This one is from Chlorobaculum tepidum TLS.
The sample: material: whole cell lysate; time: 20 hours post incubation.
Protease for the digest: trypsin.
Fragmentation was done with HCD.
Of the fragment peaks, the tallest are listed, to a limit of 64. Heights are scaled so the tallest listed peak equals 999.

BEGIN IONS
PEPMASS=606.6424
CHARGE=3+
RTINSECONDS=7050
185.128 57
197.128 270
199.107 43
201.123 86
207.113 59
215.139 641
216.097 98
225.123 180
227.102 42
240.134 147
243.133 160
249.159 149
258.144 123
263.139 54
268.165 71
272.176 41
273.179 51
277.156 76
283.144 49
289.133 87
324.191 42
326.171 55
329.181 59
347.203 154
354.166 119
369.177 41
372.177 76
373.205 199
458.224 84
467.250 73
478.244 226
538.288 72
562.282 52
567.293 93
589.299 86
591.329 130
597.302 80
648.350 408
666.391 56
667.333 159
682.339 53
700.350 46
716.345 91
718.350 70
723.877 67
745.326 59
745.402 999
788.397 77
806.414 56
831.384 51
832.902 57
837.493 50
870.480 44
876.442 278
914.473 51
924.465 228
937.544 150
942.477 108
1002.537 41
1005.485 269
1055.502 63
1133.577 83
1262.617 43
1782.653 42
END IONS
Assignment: EIEIAEKEMPGLMATR - 99%
PTMs: none; Elemental formula: C77H132N20O26S2; Monoisotopic mass: 1816.9063 Da; Precursor mass error: -0.5 ppm; Matched intensity: 70%; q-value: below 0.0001; Source protein: Adenosylhomocysteinase (ahcY, Q8KEG8); Location: 24-39
Peak annotations:
ion	m/z
int IA	185.128
a2	215.139
b2-H2O	225.123
int EK-H2O	240.134
b2	243.133
int EK	258.144
int PGL	268.165
int AEK	329.181
y3	347.203
b3-H2O	354.166
b3	372.177
y7 2+	373.205
int AEKE	458.224
b4-H2O	467.250
y4	478.244
b5-H2O	538.288
y10 2+	567.293
y5	591.329
y6	648.350
y12 2+	667.333
y13 2+	723.877
y7	745.402
y14 2+	788.397
y8	876.442
b8-H2O	924.465
b8	942.477
y9	1005.485
b9-H2O	1055.502
y10	1133.577
y11	1262.617